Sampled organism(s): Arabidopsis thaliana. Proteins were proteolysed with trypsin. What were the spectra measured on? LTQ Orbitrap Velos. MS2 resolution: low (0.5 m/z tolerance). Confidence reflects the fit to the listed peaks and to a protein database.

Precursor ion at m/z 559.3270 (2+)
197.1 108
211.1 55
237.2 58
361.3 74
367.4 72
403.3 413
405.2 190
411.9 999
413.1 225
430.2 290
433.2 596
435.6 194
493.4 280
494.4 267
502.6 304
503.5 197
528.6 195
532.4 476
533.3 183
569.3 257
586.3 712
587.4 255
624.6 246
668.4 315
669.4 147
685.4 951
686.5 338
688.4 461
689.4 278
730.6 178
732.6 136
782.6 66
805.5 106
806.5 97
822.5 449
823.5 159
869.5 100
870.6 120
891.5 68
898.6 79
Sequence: [Delta:H(2)C(2)]-IGVHVRPLSN
How sure: 0.75
Peak annotations:
197.1 108 b2
211.1 55 unknown
237.2 58 unknown
361.3 74 unknown
367.4 72 unknown
403.3 413 unknown
405.2 190 a4
411.9 999 y7++
413.1 225 unknown
430.2 290 y4
433.2 596 b4
435.6 194 unknown
493.4 280 b9++
494.4 267 unknown
502.6 304 unknown
503.5 197 unknown
528.6 195 unknown
532.4 476 b5
533.3 183 b5 isotope
569.3 257 y5-NH3
586.3 712 y5
587.4 255 y5 isotope
624.6 246 unknown
668.4 315 y6-NH3
669.4 147 y6-NH3 isotope
685.4 951 y6
686.5 338 y6 isotope
688.4 461 b6
689.4 278 unknown
730.6 178 unknown
732.6 136 unknown
782.6 66 unknown
805.5 106 y7-NH3
806.5 97 unknown
822.5 449 y7
823.5 159 y7 isotope
869.5 100 unknown
870.6 120 a8
891.5 68 unknown
898.6 79 b8